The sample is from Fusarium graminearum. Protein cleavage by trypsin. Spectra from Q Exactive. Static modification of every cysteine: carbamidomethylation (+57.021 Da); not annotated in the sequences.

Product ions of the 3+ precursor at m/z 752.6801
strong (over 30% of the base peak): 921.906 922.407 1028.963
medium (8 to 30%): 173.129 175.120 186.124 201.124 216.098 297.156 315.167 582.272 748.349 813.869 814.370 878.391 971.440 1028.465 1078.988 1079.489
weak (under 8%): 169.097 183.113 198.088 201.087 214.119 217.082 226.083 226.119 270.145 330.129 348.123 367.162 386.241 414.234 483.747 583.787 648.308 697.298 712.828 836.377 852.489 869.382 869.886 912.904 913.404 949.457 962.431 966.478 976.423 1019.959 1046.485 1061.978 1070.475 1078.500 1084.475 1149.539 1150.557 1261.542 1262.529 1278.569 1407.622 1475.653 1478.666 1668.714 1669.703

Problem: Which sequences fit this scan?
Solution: VTNVSEMAEEAELRDMFER
How sure: secure, 99%

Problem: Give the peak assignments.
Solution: 173.129 a2, 175.120 y1, 183.113 b2-H2O, 186.124 int. NV-CO, 198.088 int. TN-H2O, 201.087 int. AE, 201.124 b2, 214.119 int. NV, 216.098 int. TN, 217.082 int. SE, 226.119 y3++, 297.156 b3-H2O, 315.167 b3, 330.129 int. AEE, 348.123 int. SEM, 386.241 a4, 414.234 b4, 483.747 y7++, 582.272 y4, 583.787 y9++, 648.308 y10++, 697.298 y5, 712.828 y11++, 748.349 y12++, 813.869 y13++, 814.370 y13++ iso1, 836.377 y6-NH3, 869.382 y14-H2O++, 869.886 y14-H2O++ iso1, 878.391 y14++, 912.904 y15-H2O++, 913.404 y15-H2O++ iso1, 921.906 y15++, 922.407 y15++ iso1, 949.457 y7-NH3, 962.431 y16-H2O++, 966.478 y7, 971.440 y16++, 1028.465 y17++, 1028.963 y17++ iso1, 1070.475 y18-NH3++, 1078.500 y8-NH3, 1078.988 y18++, 1079.489 y18++ iso1, 1149.539 y9-NH3, 1407.622 y11-NH3, 1478.666 y12-NH3